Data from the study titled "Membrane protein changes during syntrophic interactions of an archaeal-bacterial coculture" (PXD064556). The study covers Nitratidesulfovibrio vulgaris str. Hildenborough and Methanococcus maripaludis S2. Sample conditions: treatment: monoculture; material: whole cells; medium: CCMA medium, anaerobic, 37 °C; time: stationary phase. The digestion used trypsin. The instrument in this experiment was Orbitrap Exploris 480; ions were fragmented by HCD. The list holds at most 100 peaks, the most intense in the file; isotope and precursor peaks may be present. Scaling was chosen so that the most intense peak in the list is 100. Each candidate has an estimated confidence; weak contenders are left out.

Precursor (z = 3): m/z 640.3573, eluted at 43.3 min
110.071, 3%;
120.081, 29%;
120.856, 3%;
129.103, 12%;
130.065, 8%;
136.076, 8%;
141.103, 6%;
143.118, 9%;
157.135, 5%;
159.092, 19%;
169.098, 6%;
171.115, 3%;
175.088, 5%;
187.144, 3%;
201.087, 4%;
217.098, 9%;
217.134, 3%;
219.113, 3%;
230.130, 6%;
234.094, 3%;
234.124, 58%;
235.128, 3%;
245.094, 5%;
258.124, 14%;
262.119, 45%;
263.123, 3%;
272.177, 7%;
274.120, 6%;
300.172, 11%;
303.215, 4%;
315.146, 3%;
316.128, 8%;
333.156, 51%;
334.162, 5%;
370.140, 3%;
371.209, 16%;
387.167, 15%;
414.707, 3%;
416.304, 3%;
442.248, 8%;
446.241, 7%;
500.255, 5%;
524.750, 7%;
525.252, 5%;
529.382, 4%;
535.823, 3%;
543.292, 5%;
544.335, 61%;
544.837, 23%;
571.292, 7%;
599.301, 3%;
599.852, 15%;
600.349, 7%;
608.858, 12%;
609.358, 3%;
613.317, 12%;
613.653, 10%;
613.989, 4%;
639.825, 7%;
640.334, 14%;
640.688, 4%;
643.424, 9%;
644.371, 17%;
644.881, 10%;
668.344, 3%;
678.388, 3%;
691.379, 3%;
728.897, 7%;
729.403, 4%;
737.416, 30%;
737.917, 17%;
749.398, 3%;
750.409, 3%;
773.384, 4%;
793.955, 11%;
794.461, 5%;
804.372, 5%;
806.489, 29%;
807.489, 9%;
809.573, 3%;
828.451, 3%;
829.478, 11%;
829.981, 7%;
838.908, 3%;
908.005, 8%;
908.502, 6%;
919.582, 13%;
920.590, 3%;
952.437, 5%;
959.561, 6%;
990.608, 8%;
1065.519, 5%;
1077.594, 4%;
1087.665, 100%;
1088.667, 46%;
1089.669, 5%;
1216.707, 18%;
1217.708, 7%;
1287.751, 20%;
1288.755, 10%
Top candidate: NFALWAEPAIYNIIRK
Certainty: 0.99
Calculated mass: 1918.0465 Da | Error: +1.9 ppm | Explained intensity: 80% | Protein's organism: Methanococcus maripaludis | Neutral mass: 1918.050 Da
Identified fragments: 120.08 immonium F; 129.10 y1-H2O; 136.08 immonium Y; 141.10 internal PA-CO; 159.09 immonium W; 169.10 internal PA; 201.09 internal AE; 219.11 internal FA; 230.13 internal WA-CO; 234.12 a2; 235.13 a2 isotope; 245.09 b2-NH3; 258.12 internal WA; 262.12 b2; 263.12 b2 isotope; 272.18 internal LW-CO; 300.17 internal LW; 303.22 y2; 315.15 b3-H2O; 316.13 b3-NH3; 333.16 b3; 334.16 b3 isotope; 371.21 internal ALW; 387.17 internal WAE; 416.30 y3; 442.25 internal ALWA; 446.24 b4; 500.26 internal LWAE; 529.38 y4; 535.82 y9-NH3^2; 544.34 y9^2; 544.84 y9^2 isotope; 599.85 y10-H2O^2; 600.35 y10-H2O^2 isotope; 608.86 y10^2; 609.36 y10^2 isotope; 643.42 y5; 644.37 y11^2; 728.90 y12-NH3^2; 729.40 y12-NH3^2 isotope; 737.42 y12^2; 737.92 y12^2 isotope; 793.96 y13^2; 794.46 y13^2 isotope; 806.49 y6; 807.49 y6 isotope; 829.48 y14^2; 829.98 y14^2 isotope; 919.58 y7; 920.59 y7 isotope; 990.61 y8; 1087.67 y9; 1088.67 y9 isotope; 1089.67 y9 2nd isotope; 1216.71 y10; 1217.71 y10 isotope; 1287.75 y11; 1288.76 y11 isotope